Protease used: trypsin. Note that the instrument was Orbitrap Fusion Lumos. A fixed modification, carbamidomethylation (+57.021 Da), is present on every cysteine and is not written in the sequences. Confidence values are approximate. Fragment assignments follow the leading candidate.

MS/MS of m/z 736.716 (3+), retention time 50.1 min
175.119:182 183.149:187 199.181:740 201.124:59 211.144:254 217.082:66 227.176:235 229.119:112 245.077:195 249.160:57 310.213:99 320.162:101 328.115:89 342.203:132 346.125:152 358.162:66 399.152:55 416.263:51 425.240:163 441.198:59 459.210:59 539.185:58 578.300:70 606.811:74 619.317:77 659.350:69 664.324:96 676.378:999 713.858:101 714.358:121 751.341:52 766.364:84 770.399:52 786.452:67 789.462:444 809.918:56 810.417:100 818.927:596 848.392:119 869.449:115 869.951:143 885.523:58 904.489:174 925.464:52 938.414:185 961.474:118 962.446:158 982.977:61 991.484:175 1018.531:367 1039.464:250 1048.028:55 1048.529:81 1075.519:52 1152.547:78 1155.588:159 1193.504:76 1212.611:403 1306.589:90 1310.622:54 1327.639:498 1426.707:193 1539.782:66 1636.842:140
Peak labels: y1 at 175.119, y3 at 416.263, y5 at 676.378, y6 at 789.462, y7 at 904.489, y8 at 1018.531, y9 at 1155.588, y9^2+ at 578.300, y10 at 1212.611, y10^2+ at 606.811, y11 at 1327.639, y11^2+ at 664.324, y12 at 1426.707, y12^2+ at 713.858, y13 at 1539.782, y13^2+ at 770.399, y14 at 1636.842, y14^2+ at 818.927, y15^2+ at 869.449, y17^2+ at 991.484, y18^2+ at 1048.028, b2 at 227.176, b3 at 342.203, y5-NH3 at 659.350, y11-NH3 at 1310.622, y14-H2O^2+ at 809.918, y14-NH3^2+ at 810.417, y16-NH3^2+ at 925.464, y17-NH3^2+ at 982.977, a2 at 199.181, internal PL-CO at 183.149, internal LD-CO at 201.124, internal PL at 211.144, internal DE-CO at 217.082, internal LD at 229.119, internal DE at 245.077, internal PLV at 310.213, internal DET-H2O at 328.115, internal DET at 346.125, internal LDE at 358.162, internal PLVD at 425.240, internal LDET at 459.210, internal PLVDGH at 619.317, y12^2+ M+1 at 714.358, y15^2+ M+1 at 869.951, y18^2+ M+1 at 1048.529
Shortlist:
- ILDETPLVDGHNDIPYQIR (0.99)
Modifications: none | Intensity explained: 83% | Order not fixed by the main ion series: P15-Y16, Q17-I18